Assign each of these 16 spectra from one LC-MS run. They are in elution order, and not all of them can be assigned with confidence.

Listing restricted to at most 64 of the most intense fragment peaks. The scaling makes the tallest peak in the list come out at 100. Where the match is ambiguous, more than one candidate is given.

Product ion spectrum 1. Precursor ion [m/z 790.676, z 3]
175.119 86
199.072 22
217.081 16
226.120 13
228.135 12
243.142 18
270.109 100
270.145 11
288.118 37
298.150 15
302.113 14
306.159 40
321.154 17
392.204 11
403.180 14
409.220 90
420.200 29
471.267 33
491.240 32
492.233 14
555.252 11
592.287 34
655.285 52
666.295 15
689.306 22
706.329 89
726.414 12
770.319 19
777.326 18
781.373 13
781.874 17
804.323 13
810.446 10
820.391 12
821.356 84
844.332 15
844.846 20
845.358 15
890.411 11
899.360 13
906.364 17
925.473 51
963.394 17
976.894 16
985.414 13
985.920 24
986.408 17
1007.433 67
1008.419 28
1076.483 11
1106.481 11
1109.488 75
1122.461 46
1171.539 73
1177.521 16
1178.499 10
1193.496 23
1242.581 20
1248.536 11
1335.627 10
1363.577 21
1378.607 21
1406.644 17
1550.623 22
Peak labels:
175.119,y1+
199.072,int SE-H2O
217.081,int SE
226.120,int PQ
270.109,b3-H2O+
288.118,b3+
302.113,int DW
306.159,y2+
403.180,y3-NH3+
420.200,y3+
491.240,y4+
592.287,y5+
689.306,y6-NH3+
706.329,y6+
804.323,y7-NH3+
820.391,b8+
821.356,y7+
899.360,y16-H2O++
976.894,y18-NH3++
985.414,y18++
985.920,y18++ 13C
1007.433,y8+
1106.481,y20++
1122.461,y9+
1177.521,b12+
1193.496,y10+
1363.577,b14+
1550.623,y14+
Top candidate: ASELGPQHGN[Deamidated]GQADWDNTANMR
Match confidence: 0.90
Chemical formula: C96H144N32O37S | Intensity explained: 53% | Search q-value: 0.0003 | Protein: oligopeptidase A (prlC, Q1LP49) | Residues whose order the peaks leave open: A1-S2, G5-H8, G9-Q12

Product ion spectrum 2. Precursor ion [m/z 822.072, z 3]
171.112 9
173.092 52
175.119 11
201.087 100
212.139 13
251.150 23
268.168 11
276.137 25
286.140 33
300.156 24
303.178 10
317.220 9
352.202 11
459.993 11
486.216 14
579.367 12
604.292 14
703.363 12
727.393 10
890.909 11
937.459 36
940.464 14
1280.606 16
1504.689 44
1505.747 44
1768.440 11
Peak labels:
171.112,int VA
173.092,a2+
201.087,b2+
276.137,int M[Oxidation]K
286.140,int VAD
300.156,b3+
317.220,y3+
486.216,b5+
604.292,y6+
703.363,y7+
890.909,y16++
937.459,y9+
940.464,y17++
1280.606,y12+
Top candidate: AEVADVVM[Oxidation]KPQN[Deamidated]EVSFVGDDAVK
Match confidence: 0.80
Alternative assignments: another sequence or form (0.20)

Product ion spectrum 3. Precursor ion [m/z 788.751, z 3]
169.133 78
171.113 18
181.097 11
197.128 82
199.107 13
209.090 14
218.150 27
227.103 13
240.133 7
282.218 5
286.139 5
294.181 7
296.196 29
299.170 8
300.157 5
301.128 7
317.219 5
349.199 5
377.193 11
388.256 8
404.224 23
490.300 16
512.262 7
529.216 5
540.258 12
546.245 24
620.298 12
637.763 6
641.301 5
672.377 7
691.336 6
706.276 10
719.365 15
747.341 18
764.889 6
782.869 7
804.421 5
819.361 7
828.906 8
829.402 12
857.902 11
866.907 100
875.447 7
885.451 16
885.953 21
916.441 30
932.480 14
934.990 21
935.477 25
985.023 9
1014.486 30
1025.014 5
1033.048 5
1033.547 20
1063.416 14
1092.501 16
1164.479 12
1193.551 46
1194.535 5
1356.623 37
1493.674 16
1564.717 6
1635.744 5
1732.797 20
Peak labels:
171.113,b2+
218.150,y2+
299.170,b3+
317.219,y3+
388.256,y4+
691.336,y7+
764.889,y16++
804.421,y8+
829.402,y17++
885.953,y18++
935.477,y19++
985.023,y20++
1025.014,y21-NH3++
1033.547,y21++
Top candidate: LGQPVVIENRPGAGGN[Deamidated]IGMDAVAK
Match confidence: 0.55
Alternative assignments: LGQPVVIEN[Deamidated]RPGAGGNIGMDAVAK (0.35)
Protein: Extra-cytoplasmic Solute Receptor (bug, Q1LQA1)

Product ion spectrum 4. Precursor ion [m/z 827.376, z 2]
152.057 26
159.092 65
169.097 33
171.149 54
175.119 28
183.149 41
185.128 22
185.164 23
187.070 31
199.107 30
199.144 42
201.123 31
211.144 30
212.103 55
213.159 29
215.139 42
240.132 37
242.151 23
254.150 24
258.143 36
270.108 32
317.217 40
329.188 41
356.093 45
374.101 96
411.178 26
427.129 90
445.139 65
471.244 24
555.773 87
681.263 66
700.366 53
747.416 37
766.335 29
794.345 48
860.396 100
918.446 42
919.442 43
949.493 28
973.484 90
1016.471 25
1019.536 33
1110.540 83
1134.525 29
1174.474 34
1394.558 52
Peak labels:
317.217,y3+
356.093,b3-H2O+
374.101,b3+
411.178,int HIC[Carbamidomethyl]
427.129,b4-H2O+
445.139,b4+
555.773,y9++
681.263,b6+
700.366,y6+
794.345,b7+
860.396,y7+
973.484,y8+
1110.540,y9+
1174.474,b10+
1394.558,b12+
Top candidate: C[Pyro-carbamidomethyl]ETAVHIC[Carbamidomethyl]YGYGIK
Match confidence: 0.70
Alternative assignments: another sequence or form (0.30)

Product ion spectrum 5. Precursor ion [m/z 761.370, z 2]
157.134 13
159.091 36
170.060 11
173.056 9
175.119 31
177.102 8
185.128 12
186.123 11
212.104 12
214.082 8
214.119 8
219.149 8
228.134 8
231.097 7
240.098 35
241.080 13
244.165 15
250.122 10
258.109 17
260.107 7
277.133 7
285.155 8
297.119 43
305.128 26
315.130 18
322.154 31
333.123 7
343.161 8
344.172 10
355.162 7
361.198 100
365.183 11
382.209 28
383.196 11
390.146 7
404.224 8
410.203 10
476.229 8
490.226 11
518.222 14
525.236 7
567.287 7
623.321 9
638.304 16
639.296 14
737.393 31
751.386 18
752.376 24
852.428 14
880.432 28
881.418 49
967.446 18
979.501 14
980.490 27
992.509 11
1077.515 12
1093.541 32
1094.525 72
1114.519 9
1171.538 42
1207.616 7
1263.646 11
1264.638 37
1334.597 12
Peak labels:
159.091,imm(W)
175.119,y1+
186.123,int NV-CO
214.119,int NV
228.134,int IN
240.098,b2-H2O+
241.080,b2-NH3+
258.109,b2+
285.155,int GIN
297.119,b3-H2O+
315.130,b3+
343.161,int NVE
344.172,y2-NH3+
361.198,y2+
410.203,b4-H2O+
476.229,y3+
525.236,b5-NH3+
623.321,b6-H2O+
639.296,y4+
752.376,y5+
881.418,y6+
980.490,y7+
1077.515,y8-NH3+
1094.525,y8+
1207.616,y9+
1264.638,y10+
Top candidate: EQGINVEIYN[Deamidated]WR
Match confidence: 0.99
Chemical formula: C68H100N18O22 | Intensity explained: 53% | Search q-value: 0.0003 | Protein: Periplasmic tricarboxylate binding receptor (TctC) (tctC, Q1LHF5) | Residues whose order the peaks leave open: E1-Q2

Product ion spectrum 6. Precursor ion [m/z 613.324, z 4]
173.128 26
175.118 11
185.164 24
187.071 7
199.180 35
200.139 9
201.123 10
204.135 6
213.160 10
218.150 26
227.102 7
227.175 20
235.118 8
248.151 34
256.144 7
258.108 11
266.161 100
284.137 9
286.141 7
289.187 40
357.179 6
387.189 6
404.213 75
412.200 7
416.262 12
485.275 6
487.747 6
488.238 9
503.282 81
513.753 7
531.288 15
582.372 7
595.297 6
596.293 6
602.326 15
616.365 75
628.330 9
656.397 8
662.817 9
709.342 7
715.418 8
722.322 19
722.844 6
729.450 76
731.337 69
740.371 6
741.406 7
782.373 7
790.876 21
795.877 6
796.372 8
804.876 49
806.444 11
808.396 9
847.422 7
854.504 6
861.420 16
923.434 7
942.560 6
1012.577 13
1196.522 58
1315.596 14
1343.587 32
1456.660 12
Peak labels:
185.164,int IV-CO
187.071,int N[Deamidated]A
199.180,int II-CO
200.139,y2-H2O+
201.123,y2-NH3+
213.160,int IV
218.150,y2+
227.102,int PE
227.175,int II
235.118,int PH
248.151,b2-H2O+
258.108,int N[Deamidated]AA
266.161,b2+
286.141,int VN[Deamidated]A
289.187,y3+
357.179,int VN[Deamidated]AA
387.189,y4-NH3+
404.213,y4+
487.747,b8++
503.282,y5+
616.365,y6+
729.450,y7+
731.337,b13++
740.371,b6+
795.877,b14-H2O++
796.372,b14-H2O++ 13C
804.876,b14++
861.420,b15++
Top candidate: HKPEFTPHVDTGDFIIIVN[Deamidated]AAK
Match confidence: 0.99
Chemical formula: C113H172N28O33 | Intensity explained: 66% | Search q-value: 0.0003 | Protein: Large ribosomal subunit protein uL13 (rplM, Q1LRD0) | Residues whose order the peaks leave open: H1-K2, P3-T6, P7-H8, V9-D13, A21-K22

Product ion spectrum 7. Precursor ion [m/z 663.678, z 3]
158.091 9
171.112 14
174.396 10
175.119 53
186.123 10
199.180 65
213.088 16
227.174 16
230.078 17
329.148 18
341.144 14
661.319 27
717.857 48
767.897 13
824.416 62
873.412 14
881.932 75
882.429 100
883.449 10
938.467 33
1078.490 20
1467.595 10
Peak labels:
158.091,y1-NH3+
175.119,y1+
199.180,a2+
227.174,b2+
230.078,int DN
661.319,y10++
717.857,y11++
824.416,y13++
873.412,y14-NH3++
881.932,y14++
882.429,y14++ 13C
938.467,y15++
1078.490,y8+
Top candidate: LLDNVISRPEWFQTDR
Match confidence: 0.90
Chemical formula: C89H137N25O27 | Intensity explained: 82% | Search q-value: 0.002 | Protein: Acyl-CoA thioesterase (Rmet_1881, Q1LM66) | Residues whose order the peaks leave open: N4-V5, S7-R8, P9-D15

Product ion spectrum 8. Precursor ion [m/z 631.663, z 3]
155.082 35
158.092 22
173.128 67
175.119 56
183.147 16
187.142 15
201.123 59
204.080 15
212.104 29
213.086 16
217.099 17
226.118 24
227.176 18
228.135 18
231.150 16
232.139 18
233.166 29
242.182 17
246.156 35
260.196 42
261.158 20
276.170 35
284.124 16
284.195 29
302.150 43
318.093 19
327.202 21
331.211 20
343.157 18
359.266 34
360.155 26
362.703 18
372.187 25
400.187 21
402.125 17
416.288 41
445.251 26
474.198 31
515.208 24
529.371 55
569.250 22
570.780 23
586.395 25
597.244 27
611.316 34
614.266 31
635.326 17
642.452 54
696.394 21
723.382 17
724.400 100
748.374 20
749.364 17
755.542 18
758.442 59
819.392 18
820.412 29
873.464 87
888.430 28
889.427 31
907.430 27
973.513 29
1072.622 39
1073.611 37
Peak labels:
260.196,y2+
276.170,b2+
327.202,int NLV
359.266,y3+
360.155,int FPN[Deamidated]
400.187,int GDNL
402.125,int DGDN
474.198,int PN[Deamidated]FN
586.395,y5+
635.326,b5+
749.364,b6+
758.442,y7+
820.412,b7+
873.464,y8+
889.427,b8-H2O+
907.430,b8+
Top candidate: KFPN[Deamidated]FNASLDGDNLVLK
Match confidence: 0.70
Alternative assignments: KFPNFN[Deamidated]ASLDGDNLVLK (0.20)
Protein: Acetyltransferase component of pyruvate dehydrogenase complex (aceF, Q1LP43)

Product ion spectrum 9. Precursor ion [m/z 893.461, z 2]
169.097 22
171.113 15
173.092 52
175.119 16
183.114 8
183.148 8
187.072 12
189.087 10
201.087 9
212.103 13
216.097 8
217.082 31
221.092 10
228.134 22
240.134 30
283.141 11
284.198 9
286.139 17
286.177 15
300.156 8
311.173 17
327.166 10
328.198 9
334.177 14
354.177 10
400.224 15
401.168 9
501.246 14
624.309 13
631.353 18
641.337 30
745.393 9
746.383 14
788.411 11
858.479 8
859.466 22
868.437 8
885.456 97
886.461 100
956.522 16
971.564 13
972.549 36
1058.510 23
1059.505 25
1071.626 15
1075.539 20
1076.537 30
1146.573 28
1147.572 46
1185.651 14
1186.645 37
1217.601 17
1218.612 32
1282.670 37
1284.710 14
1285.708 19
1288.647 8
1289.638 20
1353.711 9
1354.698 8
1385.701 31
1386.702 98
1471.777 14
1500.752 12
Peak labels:
175.119,y1+
189.087,a2+
217.082,b2+
631.353,y6+
745.393,y7+
858.479,y8+
971.564,y9+
1185.651,y11+
Top candidate: SEVGEVDVLINNAGITR
Match confidence: 0.85
Alternative assignments: another sequence or form (0.15)
Chemical formula: C75H128N22O28 | Intensity explained: 9% | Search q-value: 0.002 | Protein: Acetoacetyl-CoA reductase (phaB, Q1LNN5) | Residues whose order the peaks leave open: S1-E2, V3-V6, D7-V8, N12-T16

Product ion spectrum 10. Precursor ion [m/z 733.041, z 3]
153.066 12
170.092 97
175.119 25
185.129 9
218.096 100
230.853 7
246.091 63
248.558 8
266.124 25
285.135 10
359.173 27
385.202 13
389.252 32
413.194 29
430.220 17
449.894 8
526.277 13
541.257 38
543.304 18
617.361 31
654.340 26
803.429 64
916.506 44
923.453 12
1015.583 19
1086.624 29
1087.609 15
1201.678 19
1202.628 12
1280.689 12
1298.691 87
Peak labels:
175.119,y1+
185.129,int IA
218.096,a2+
246.091,b2+
266.124,int HQ
285.135,int FH
359.173,b3+
389.252,y3+
413.194,int FHQ
617.361,y5+
803.429,y7+
916.506,y8+
1015.583,y9+
1086.624,y10+
1280.689,y12-H2O+
1298.691,y12+
Top candidate: NMIGAFHQPN[Deamidated]AVIADIDTLR
Match confidence: 0.90
Chemical formula: C96H153N27O30S | Intensity explained: 66% | Protein: 3-dehydroquinate synthase (aroB, Q1LI88) | Residues whose order the peaks leave open: N1-M2, G4-Q8, P9-N10, A14-D15, I16-D17, T18-L19

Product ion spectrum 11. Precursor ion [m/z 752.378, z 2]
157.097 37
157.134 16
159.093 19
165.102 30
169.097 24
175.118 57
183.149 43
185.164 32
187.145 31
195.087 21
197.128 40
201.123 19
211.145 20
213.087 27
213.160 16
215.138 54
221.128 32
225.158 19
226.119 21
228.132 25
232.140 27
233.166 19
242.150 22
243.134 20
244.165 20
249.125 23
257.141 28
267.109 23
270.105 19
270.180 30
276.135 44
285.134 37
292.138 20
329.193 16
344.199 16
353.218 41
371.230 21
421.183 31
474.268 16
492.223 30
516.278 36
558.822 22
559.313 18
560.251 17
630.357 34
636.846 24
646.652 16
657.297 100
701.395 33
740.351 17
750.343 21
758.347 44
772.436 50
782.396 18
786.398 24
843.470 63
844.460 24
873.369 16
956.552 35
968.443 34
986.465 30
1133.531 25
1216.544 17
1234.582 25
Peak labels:
157.097,b2+
270.180,b3+
292.138,int PGH
353.218,b4-H2O+
371.230,b4+
421.183,int PGHE
492.223,int PGHEA
560.251,y5+
657.297,y6+
740.351,y7-H2O+
758.347,y7+
873.369,y8+
968.443,y9-H2O+
986.465,y9+
1133.531,y10+
1216.544,y11-H2O+
1234.582,y11+
Top candidate: GVITFLDTPGHEAF
Match confidence: 0.99
Chemical formula: C70H102N16O21 | Intensity explained: 29% | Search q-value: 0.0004 | Protein: Translation initiation factor IF-2 (infB, Q1LLR6) | Residues whose order the peaks leave open: G1-V2, G10-F14

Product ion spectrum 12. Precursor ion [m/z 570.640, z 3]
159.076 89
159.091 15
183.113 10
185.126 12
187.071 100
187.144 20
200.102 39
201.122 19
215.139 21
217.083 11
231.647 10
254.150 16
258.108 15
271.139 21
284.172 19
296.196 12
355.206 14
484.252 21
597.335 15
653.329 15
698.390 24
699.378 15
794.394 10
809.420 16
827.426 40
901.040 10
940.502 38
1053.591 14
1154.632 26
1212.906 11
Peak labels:
159.076,a2+
183.113,int VT-H2O
187.071,b2+
187.144,int TL-CO
200.102,int AQ
201.122,int VT
215.139,int TL
258.108,b3+
271.139,int AAQ
284.172,y2+
355.206,y3+
484.252,y4+
597.335,y5+
698.390,y6+
809.420,y7-H2O+
827.426,y7+
940.502,y8+
1053.591,y9+
1154.632,y10+
Top candidate: N[Deamidated]AAQAVTLLETIEAHK
Match confidence: 0.90
Chemical formula: C74H124N20O26 | Intensity explained: 80% | Protein: Sulfate adenylyltransferase subunit 2 (cysD, Q1LJJ0) | Residues whose order the peaks leave open: N1-A2, Q4-V6, H15-K16

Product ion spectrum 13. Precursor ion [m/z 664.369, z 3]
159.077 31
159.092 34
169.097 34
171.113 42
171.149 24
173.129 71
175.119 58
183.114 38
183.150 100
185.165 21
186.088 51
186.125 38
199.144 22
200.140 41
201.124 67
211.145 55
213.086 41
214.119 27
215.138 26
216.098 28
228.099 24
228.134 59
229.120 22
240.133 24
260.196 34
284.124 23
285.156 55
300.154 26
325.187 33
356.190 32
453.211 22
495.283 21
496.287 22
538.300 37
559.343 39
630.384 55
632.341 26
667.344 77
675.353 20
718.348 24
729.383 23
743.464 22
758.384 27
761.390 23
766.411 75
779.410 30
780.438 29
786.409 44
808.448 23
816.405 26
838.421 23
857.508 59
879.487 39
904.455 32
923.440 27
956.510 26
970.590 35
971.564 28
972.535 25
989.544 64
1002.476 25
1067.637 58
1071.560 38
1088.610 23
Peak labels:
173.129,a2+
183.114,b2-H2O+
201.124,b2+
214.119,int GVG
260.196,y2+
300.154,int GEL
325.187,int PLN
356.190,int NLAG
559.343,y5+
630.384,y6+
743.464,y7+
857.508,y8+
923.440,b10+
970.590,y9+
1002.476,b11-H2O+
1067.637,y10+
Top candidate: LSYASSGVGTPLNLAGELIK as its M+1 isotope
Match confidence: 0.90
Chemical formula: C89H148N22O29 | Intensity explained: 28% | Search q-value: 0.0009 | Protein: Extra-cytoplasmic Solute Receptor (bug, Q1LHA0) | Residues whose order the peaks leave open: L1-S2, Y3-T10, G16-L18, I19-K20

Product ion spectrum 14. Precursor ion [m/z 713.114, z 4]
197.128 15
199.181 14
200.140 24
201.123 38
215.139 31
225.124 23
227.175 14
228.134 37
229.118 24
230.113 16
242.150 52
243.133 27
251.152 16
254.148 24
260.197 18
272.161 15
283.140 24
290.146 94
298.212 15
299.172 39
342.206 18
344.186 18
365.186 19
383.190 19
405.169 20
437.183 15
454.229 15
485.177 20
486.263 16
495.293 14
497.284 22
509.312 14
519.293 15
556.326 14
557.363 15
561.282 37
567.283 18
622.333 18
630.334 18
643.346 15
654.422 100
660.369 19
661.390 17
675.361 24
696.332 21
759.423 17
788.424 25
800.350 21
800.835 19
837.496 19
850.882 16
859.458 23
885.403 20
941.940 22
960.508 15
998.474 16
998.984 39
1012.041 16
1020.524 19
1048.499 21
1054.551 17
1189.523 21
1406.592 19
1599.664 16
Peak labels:
225.124,b2-NH3+
228.134,int AVG
242.150,b2+
254.148,int GIT-H2O
272.161,int GIT
290.146,y2+
298.212,int IIA
299.172,b3+
405.169,y3+
495.293,b5-H2O+
696.332,y5+
800.350,y14++
885.403,y16++
941.940,y17++
998.474,y18++
1189.523,y10+
1599.664,y14+
Top candidate: LQGITLEVIIAVGHTDSFGSDKYN[Deamidated]DR
Match confidence: 0.90
Chemical formula: C125H197N33O43 | Intensity explained: 32% | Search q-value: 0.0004 | Protein: Outer membrane protein or related peptidoglycan-associated (Lipo)protein (ompA, Q1LQH8) | Residues whose order the peaks leave open: L1-Q2, I4-V8, A11-V12, G13-D16, S17-D21, K22-Y23, D25-R26

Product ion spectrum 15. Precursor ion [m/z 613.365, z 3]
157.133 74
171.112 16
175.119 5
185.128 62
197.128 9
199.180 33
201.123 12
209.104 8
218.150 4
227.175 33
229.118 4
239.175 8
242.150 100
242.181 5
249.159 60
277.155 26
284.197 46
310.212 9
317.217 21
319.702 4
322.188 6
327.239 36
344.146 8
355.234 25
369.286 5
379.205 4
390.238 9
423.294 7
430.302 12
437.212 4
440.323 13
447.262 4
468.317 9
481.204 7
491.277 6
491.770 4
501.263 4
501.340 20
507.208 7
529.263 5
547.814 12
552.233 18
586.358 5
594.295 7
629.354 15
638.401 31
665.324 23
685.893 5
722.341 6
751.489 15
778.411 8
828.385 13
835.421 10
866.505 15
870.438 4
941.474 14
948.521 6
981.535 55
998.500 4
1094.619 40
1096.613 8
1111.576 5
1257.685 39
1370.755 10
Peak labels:
157.133,a2+
171.112,int GL
185.128,b2+
199.180,int LL-CO
201.123,int IN[Deamidated]-CO
209.104,int HA
227.175,int LL
229.118,int IN[Deamidated]
242.150,b3+
249.159,int LY-CO
277.155,int LY
284.197,int GLL
317.217,y3+
319.702,y6++
322.188,int IHA
327.239,a4+
344.146,int IN[Deamidated]D
355.234,b4+
390.238,int LLY
430.302,y4+
437.212,int DIHA
440.323,a5+
468.317,b5+
481.204,int N[Deamidated]DIH
491.277,y9++
501.340,y5+
507.208,int YIN[Deamidated]D
547.814,y10++
638.401,y6+
685.893,y12++
751.489,y7+
866.505,y8+
981.535,y9+
1094.619,y10+
1257.685,y11+
1370.755,y12+
Top candidate: LAGLLLYIN[Deamidated]DIHAIGLK
Match confidence: 0.99
Chemical formula: C87H144N20O23 | Intensity explained: 80% | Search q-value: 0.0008 | Protein: ABC-type transporter, periplasmic component possible urea/short-chain amide ABC transporter up with Au (Rmet_1640, Q1LMV3) | Residues whose order the peaks leave open: L1-A2, G15-K17

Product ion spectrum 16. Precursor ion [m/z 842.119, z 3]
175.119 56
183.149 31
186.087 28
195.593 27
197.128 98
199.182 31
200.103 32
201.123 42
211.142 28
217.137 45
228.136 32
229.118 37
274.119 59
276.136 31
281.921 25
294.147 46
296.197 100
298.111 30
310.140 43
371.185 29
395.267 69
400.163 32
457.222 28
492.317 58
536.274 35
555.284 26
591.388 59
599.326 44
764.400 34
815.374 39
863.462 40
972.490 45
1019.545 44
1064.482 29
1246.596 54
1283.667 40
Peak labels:
197.128,b2+
276.136,y2-H2O+
294.147,y2+
296.197,int VPV
395.267,int VPVV
492.317,b5+
536.274,y4+
591.388,b6+
863.462,y7+
1019.545,y9+
Top candidate: PVPVVVPIGAEDGFQGVVDLLEM[Oxidation]K
Match confidence: 0.90
Chemical formula: C115H186N26O35S | Intensity explained: 38% | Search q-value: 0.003 | Protein: Elongation factor G 1 (fusA1, Q1LI29) | Residues whose order the peaks leave open: P1-V2, P3-V5, P7-Q15, G16-V17, V18-L20, L21-E22, M23-K24

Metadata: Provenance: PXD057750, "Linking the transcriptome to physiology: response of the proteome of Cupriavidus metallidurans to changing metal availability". The analysed material came from Cupriavidus metallidurans CH34. Experimental condition: medium: Tris-buffered mineral salt medium with sodium gluconate. The protein sample was treated with trypsin for digestion. Note that the data were acquired on Orbitrap Exploris 480 with HCD fragmentation.